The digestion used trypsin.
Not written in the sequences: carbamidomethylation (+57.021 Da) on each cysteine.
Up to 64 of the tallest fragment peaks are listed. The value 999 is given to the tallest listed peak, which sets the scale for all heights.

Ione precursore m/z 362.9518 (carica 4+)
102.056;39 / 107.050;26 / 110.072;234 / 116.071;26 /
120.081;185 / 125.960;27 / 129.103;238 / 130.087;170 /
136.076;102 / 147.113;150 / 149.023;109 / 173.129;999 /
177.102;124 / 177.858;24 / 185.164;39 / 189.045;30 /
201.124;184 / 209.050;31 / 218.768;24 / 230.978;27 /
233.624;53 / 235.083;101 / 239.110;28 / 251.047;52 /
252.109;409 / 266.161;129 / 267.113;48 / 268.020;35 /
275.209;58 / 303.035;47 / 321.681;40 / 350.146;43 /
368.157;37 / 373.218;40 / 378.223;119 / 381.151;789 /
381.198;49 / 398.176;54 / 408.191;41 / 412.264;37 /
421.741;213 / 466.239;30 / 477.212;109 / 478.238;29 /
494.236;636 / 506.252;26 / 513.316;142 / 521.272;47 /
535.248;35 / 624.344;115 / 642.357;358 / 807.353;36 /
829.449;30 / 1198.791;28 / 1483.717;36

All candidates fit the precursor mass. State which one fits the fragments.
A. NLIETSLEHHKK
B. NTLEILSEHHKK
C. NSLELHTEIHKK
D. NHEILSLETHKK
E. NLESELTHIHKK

It's D: NHEILSLETHKK. How many b and y ions does each candidate match? 3 for A, 3 for B, 4 for C, 11 for D and 3 for E.

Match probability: 99%
Peak identities:
147.11  y1
275.21  y2
412.26  y3
513.32  y4
642.36  y5
321.68  y5^2
378.22  y6^2
421.74  y7^2
252.11  b2
381.15  b3
494.24  b4
129.10  y1-H2O
130.09  y1-NH3
624.34  y5-H2O
235.08  b2-NH3
477.21  b4-NH3
239.11  b4-NH3^2
466.24  a4
173.13  int. LS-CO
201.12  int. LS
266.16  int. HK
350.15  int. ETH-H2O
368.16  int. ETH
102.06  imm. E
110.07  imm. H